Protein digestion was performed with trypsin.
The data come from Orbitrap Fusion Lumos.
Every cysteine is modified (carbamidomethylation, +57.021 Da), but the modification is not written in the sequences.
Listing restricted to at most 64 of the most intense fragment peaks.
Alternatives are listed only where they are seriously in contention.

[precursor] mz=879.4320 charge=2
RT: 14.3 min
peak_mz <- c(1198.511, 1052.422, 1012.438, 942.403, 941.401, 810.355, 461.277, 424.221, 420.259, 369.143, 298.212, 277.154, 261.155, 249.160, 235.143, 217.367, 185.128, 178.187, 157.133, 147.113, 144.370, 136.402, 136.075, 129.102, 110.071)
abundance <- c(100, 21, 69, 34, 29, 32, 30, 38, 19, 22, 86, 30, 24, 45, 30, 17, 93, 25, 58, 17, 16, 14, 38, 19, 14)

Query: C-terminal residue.
K (lysine).

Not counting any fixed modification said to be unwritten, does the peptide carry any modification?
No, none to report.

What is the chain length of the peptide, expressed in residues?
Its length is 14 residues.

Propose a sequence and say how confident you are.
1) ALIYVWAMEQEYNK - 0.99

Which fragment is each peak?
* 129.102 = y1-H2O
* 136.075 = immonium Y
* 147.113 = y1
* 157.133 = a2
* 185.128 = b2
* 249.160 = int. IY-CO
* 261.155 = y2
* 277.154 = int. IY
* 298.212 = b3
* 424.221 = y3
* 461.277 = b4
* 810.355 = y6
* 941.401 = y7
* 942.403 = y7 isotope
* 1012.438 = y8
* 1198.511 = y9

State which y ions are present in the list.
y1, y2, y3, y6, y7, y8 and y9.

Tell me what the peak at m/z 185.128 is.
m/z 185.128 is due to b2, that is, the first 2 residues (AL), charge 1+.

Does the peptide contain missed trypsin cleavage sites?
No missed sites.